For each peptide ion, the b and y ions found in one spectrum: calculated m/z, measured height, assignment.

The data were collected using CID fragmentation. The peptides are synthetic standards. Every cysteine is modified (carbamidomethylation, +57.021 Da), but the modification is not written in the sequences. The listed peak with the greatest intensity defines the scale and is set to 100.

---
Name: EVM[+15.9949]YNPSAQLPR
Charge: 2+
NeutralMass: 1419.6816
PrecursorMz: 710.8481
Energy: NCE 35
masses: [272.172, 376.154, 385.256, 513.314, 539.217, 584.352, 596.793, 646.327, 653.260, 671.383, 750.313, 768.436, 837.345, 882.479, 908.382, 1036.440, 1045.542, 1149.525]
heights: [18, 4, 14, 10, 3, 5, 17, 3, 21, 4, 1, 100, 1, 22, 2, 5, 13, 11]
label: ["y(2)", "b(3)", "y(3)", "y(4)", "b(4)", "y(5)", "y(10)(2+)", "y(11)(2+)", "b(5)", "y(6)", "b(6)", "y(7)", "b(7)", "y(8)", "b(8)", "b(9)", "y(9)", "b(10)"]

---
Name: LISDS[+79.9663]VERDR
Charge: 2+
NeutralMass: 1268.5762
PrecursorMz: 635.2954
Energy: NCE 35
masses: [227.175, 290.146, 337.683, 421.182, 429.234, 446.247, 478.695, 490.726, 522.211, 548.240, 575.290, 578.753, 596.233, 674.358, 824.344, 841.356, 980.445, 1043.415, 1095.472]
heights: [11, 4, 5, 26, 23, 12, 9, 4, 100, 4, 14, 33, 7, 16, 4, 28, 4, 18, 29]
label: ["b(2)", "y(2)", "y(5)(2+)", "y(6)(2+)", "b(4)", "y(3)", "y(7)(2+)", "b(8)(2+)", "y(8)(2+)", "b(9)(2+)", "y(4)", "y(9)(2+)", "b(5)", "y(5)", "b(7)", "y(6)", "b(8)", "y(8)", "b(9)"]

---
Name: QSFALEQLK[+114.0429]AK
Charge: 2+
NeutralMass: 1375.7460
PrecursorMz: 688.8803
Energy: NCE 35
masses: [216.098, 218.150, 363.166, 415.740, 434.203, 460.288, 472.282, 507.801, 547.287, 573.372, 580.309, 581.335, 615.828, 624.851, 676.330, 701.430, 804.389, 830.473, 917.473, 943.557, 1014.594, 1159.611, 1161.663, 1230.648, 1248.695]
heights: [3, 15, 11, 2, 7, 60, 7, 14, 10, 40, 14, 36, 10, 13, 12, 45, 7, 100, 11, 44, 24, 16, 15, 15, 4]
label: ["b(2)", "y(2)", "b(3)", "y(6)(2+)", "b(4)", "y(3)", "y(7)(2+)", "y(8)(2+)", "b(5)", "y(4)", "b(9)(2+)", "y(9)(2+)", "b(10)(2+)", "y(10)(2+)", "b(6)", "y(5)", "b(7)", "y(6)", "b(8)", "y(7)", "y(8)", "b(9)", "y(9)", "b(10)", "y(10)"]

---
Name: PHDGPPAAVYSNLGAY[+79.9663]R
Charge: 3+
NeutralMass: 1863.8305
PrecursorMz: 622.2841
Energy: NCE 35
masses: [209.578, 235.119, 245.096, 301.140, 330.149, 336.659, 350.146, 372.177, 387.171, 407.167, 418.149, 421.711, 430.687, 489.186, 503.243, 504.220, 512.218, 546.207, 546.759, 561.753, 597.271, 601.273, 603.781, 632.790, 659.291, 660.323, 672.310, 681.316, 688.833, 724.352, 729.842, 743.347, 758.353, 773.334, 815.867, 842.416, 845.867, 860.366, 884.396, 1005.479, 1023.430, 1092.511, 1122.498, 1206.554]
heights: [1, 4, 1, 2, 3, 2, 1, 12, 2, 7, 13, 14, 7, 18, 26, 4, 17, 100, 21, 8, 9, 11, 47, 2, 20, 54, 8, 3, 7, 8, 4, 21, 3, 17, 4, 29, 9, 24, 1, 6, 14, 1, 1, 1]
label: ["y(2)(2+)", "b(2)", "y(3)(2+)", "b(6)(2+)", "y(5)(2+)", "b(7)(2+)", "b(3)", "b(8)(2+)", "y(6)(2+)", "b(4)", "y(2)", "b(9)(2+)", "y(7)(2+)", "y(3)", "b(10)(2+)", "b(5)", "y(8)(2+)", "y(4)", "b(11)(2+)", "y(9)(2+)", "y(10)(2+)", "b(6)", "b(12)(2+)", "y(11)(2+)", "y(5)", "b(13)(2+)", "b(7)", "y(12)(2+)", "b(14)(2+)", "b(15)(2+)", "y(13)(2+)", "b(8)", "y(14)(2+)", "y(6)", "y(15)(2+)", "b(9)", "b(16)(2+)", "y(7)", "y(16)(2+)", "b(10)", "y(8)", "b(11)", "y(9)", "b(12)"]

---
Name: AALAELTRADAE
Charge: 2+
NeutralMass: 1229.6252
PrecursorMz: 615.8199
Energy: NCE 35
masses: [219.098, 256.166, 327.203, 331.659, 334.124, 388.201, 405.162, 413.743, 449.261, 452.722, 456.245, 488.241, 506.775, 542.293, 544.783, 561.263, 569.329, 580.301, 662.310, 670.377, 775.394, 826.478, 897.515, 904.437, 975.474, 1012.542, 1083.579, 1088.558]
heights: [26, 11, 11, 1, 13, 4, 31, 10, 5, 2, 20, 5, 48, 73, 25, 47, 36, 11, 47, 27, 35, 100, 48, 31, 19, 94, 55, 3]
label: ["y(2)", "b(3)", "b(4)", "y(6)(2+)", "y(3)", "y(7)(2+)", "y(4)", "b(8)(2+)", "b(9)(2+)", "y(8)(2+)", "b(5)", "y(9)(2+)", "b(10)(2+)", "b(11)(2+)", "y(10)(2+)", "y(5)", "b(6)", "y(11)(2+)", "y(6)", "b(7)", "y(7)", "b(8)", "b(9)", "y(8)", "y(9)", "b(10)", "b(11)", "y(10)"]

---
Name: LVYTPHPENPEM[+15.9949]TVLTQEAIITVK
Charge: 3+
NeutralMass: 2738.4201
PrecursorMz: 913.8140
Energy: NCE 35
masses: [347.229, 460.313, 477.271, 558.337, 573.397, 574.324, 639.312, 644.434, 711.382, 712.829, 731.913, 763.353, 773.477, 796.434, 812.887, 844.961, 869.429, 901.535, 937.478, 966.503, 983.983, 1002.583, 1015.030, 1048.504, 1051.521, 1084.022, 1115.667, 1132.086, 1140.564, 1148.573, 1182.609, 1197.106, 1214.735, 1247.630, 1264.141, 1277.616, 1297.165, 1315.783, 1424.651, 1462.819, 1525.699, 1624.768]
heights: [11, 14, 1, 2, 9, 4, 2, 11, 3, 5, 13, 19, 20, 4, 53, 7, 27, 21, 2, 1, 11, 48, 5, 14, 8, 17, 100, 15, 36, 2, 10, 42, 6, 7, 18, 5, 3, 4, 1, 1, 1, 3]
label: ["y(3)", "y(4)", "b(4)", "y(10)(2+)", "y(5)", "b(5)", "b(11)(2+)", "y(6)", "b(6)", "b(12)(2+)", "y(13)(2+)", "b(13)(2+)", "y(7)", "y(14)(2+)", "b(14)(2+)", "y(15)(2+)", "b(15)(2+)", "y(8)", "b(8)", "y(17)(2+)", "b(17)(2+)", "y(9)", "y(18)(2+)", "b(18)(2+)", "b(9)", "b(19)(2+)", "y(10)", "y(20)(2+)", "b(20)(2+)", "b(10)", "y(21)(2+)", "b(21)(2+)", "y(11)", "b(22)(2+)", "y(22)(2+)", "b(11)", "b(23)(2+)", "y(12)", "b(12)", "y(13)", "b(13)", "b(14)"]

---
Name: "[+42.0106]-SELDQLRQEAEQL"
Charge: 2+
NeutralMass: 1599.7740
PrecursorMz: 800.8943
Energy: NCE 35
masses: [259.092, 260.160, 372.177, 389.203, 442.727, 460.240, 487.203, 506.757, 557.796, 571.278, 589.283, 606.796, 615.262, 671.318, 671.852, 717.341, 728.346, 735.347, 736.373, 873.442, 884.447, 986.527, 1012.506, 1114.585, 1141.548, 1212.585, 1229.612, 1341.628, 1342.696, 1469.687]
heights: [3, 17, 21, 12, 5, 13, 11, 3, 3, 38, 7, 87, 14, 83, 60, 22, 52, 70, 13, 31, 68, 8, 31, 3, 84, 100, 5, 86, 46, 1]
label: ["b(2)", "y(2)", "b(3)", "y(3)", "b(7)(2+)", "y(4)", "b(4)", "b(8)(2+)", "y(9)(2+)", "b(9)(2+)", "y(5)", "b(10)(2+)", "b(5)", "b(11)(2+)", "y(11)(2+)", "y(6)", "b(6)", "b(12)(2+)", "y(12)(2+)", "y(7)", "b(7)", "y(8)", "b(8)", "y(9)", "b(9)", "b(10)", "y(10)", "b(11)", "y(11)", "b(12)"]

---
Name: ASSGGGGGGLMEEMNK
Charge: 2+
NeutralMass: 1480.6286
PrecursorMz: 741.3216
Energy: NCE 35
masses: [246.108, 261.156, 303.130, 360.151, 392.196, 417.173, 474.194, 504.728, 521.239, 531.216, 533.239, 561.750, 588.237, 590.260, 618.771, 650.281, 662.287, 701.321, 705.803, 781.322, 832.362, 894.406, 951.427, 961.404, 1008.449, 1065.470, 1090.447, 1122.492, 1179.513, 1221.487, 1236.535, 1323.567, 1335.530]
heights: [2, 15, 2, 5, 31, 5, 5, 5, 73, 4, 2, 7, 4, 25, 43, 71, 90, 23, 25, 100, 19, 25, 44, 29, 55, 52, 24, 49, 41, 21, 26, 7, 25]
label: ["b(3)", "y(2)", "b(4)", "b(5)", "y(3)", "b(6)", "b(7)", "y(9)(2+)", "y(4)", "b(8)", "y(10)(2+)", "y(11)(2+)", "b(9)", "y(12)(2+)", "y(13)(2+)", "y(5)", "y(14)(2+)", "b(10)", "y(15)(2+)", "y(6)", "b(11)", "y(7)", "y(8)", "b(12)", "y(9)", "y(10)", "b(13)", "y(11)", "y(12)", "b(14)", "y(13)", "y(14)", "b(15)"]

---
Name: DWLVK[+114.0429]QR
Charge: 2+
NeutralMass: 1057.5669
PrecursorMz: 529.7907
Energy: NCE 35
masses: [175.119, 302.114, 303.178, 322.696, 379.238, 415.198, 472.277, 514.266, 545.315, 644.384, 756.404, 757.468, 884.462]
heights: [4, 66, 29, 1, 20, 63, 18, 28, 100, 87, 8, 72, 4]
label: ["y(1)", "b(2)", "y(2)", "y(4)(2+)", "y(5)(2+)", "b(3)", "y(6)(2+)", "b(4)", "y(3)", "y(4)", "b(5)", "y(5)", "b(6)"]

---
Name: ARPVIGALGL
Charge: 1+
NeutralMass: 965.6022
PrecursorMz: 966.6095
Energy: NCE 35
masses: [325.198, 424.267, 430.266, 537.351, 543.350, 594.372, 665.409, 739.471, 778.493, 835.515, 895.572]
heights: [9, 9, 18, 12, 24, 12, 18, 44, 24, 100, 6]
label: ["b(3)", "b(4)", "y(5)", "b(5)", "y(6)", "b(6)", "b(7)", "y(8)", "b(8)", "b(9)", "y(9)"]

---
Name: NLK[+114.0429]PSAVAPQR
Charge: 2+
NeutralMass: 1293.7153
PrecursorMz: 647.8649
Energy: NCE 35
masses: [228.134, 400.230, 470.272, 471.267, 534.301, 570.336, 590.844, 725.394, 728.405, 824.462, 825.458, 895.500, 1067.596]
heights: [1, 9, 67, 20, 34, 3, 7, 2, 2, 6, 100, 6, 3]
label: ["b(2)", "y(3)", "b(3)", "y(4)", "y(9)(2+)", "y(5)", "y(10)(2+)", "b(6)", "y(7)", "b(7)", "y(8)", "b(8)", "y(9)"]

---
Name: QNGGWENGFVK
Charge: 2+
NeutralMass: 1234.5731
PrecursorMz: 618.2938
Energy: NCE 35
masses: [243.109, 246.181, 450.271, 497.243, 564.314, 693.357, 879.436, 936.457, 993.479]
heights: [7, 13, 27, 13, 53, 100, 20, 13, 33]
label: ["b(2)", "y(2)", "y(4)", "y(9)(2+)", "y(5)", "y(6)", "y(7)", "y(8)", "y(9)"]

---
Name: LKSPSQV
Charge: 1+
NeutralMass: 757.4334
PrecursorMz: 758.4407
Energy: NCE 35
masses: [242.186, 246.145, 329.218, 333.177, 426.271, 430.230, 513.303, 517.262, 641.362, 645.357]
heights: [2, 6, 4, 8, 3, 100, 5, 93, 38, 6]
label: ["b(2)", "y(2)", "b(3)", "y(3)", "b(4)", "y(4)", "b(5)", "y(5)", "b(6)", "y(6)"]

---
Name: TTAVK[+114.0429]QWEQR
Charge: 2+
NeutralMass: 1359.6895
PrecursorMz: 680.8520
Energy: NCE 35
masses: [274.140, 303.178, 372.206, 373.208, 432.220, 494.752, 544.286, 579.804, 615.346, 618.299, 630.328, 743.405, 746.358, 929.484, 988.496, 1058.526, 1087.564, 1158.601, 1186.585]
heights: [9, 34, 2, 15, 36, 29, 44, 100, 47, 60, 12, 23, 92, 21, 73, 28, 11, 10, 15]
label: ["b(3)", "y(2)", "b(6)(2+)", "b(4)", "y(3)", "y(6)(2+)", "y(7)(2+)", "y(8)(2+)", "b(5)", "y(4)", "y(9)(2+)", "b(6)", "y(5)", "b(7)", "y(6)", "b(8)", "y(7)", "y(8)", "b(9)"]